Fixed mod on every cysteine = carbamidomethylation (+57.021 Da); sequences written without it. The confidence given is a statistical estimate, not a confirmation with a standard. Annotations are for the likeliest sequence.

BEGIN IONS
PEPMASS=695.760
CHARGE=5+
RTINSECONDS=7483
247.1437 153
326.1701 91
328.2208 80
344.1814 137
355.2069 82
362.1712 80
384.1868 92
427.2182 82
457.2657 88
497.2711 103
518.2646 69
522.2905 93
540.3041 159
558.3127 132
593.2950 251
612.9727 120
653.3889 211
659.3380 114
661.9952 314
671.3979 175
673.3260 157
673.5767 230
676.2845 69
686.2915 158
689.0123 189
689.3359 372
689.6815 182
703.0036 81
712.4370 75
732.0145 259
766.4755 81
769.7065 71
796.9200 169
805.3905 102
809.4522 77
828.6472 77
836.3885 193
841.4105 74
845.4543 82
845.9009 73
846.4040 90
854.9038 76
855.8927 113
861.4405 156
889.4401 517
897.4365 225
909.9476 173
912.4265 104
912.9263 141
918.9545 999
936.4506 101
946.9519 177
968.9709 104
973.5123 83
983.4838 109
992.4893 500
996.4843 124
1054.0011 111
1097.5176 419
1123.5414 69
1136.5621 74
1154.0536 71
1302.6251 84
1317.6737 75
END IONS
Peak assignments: 355.21 is y3+, 518.26 is y4+, 845.45 is y7+, 973.51 is y8+, 1136.56 is y9+, 805.39 is y13++, 889.44 is y15++, 593.30 is y15+++, 946.95 is y16++, 996.48 is y17++, 1054.00 is y18++, 703.00 is y18+++, 1097.52 is y19++, 732.01 is y19+++, 1154.05 is y20++, 769.71 is y20+++, 897.44 is y24+++, 344.18 is b3+, 558.31 is b5+, 671.40 is b6+, 326.17 is b3-H2O+, 427.22 is b4-H2O+, 540.30 is b5-H2O+, 653.39 is b6-H2O+, 766.48 is b7-H2O+, 328.22 is internal-TLL, 384.19 is internal-PTAN, 457.27 is internal-LETL, 497.27 is internal-PTANI
Best candidate: TLETLLLPTANISDVDPAHAQHYQDVLYHAK isolated at M+1 - strong, 90%
Molecular formula: C156H241N41O49
Theoretical neutral mass: 3472.7627 Da
Organism: Homo sapiens

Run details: Sample: Homo sapiens. Recorded for this sample: material: colon mucosal biopsy (sigmoid colon); clinical group: healthy; treatment: snap frozen; time: 0 min before stabilization; method: label-free nanoLC-MS/MS, Q Exactive Plus, positive HCD. The proteins underwent trypsin digestion. Fragmentation technique: HCD.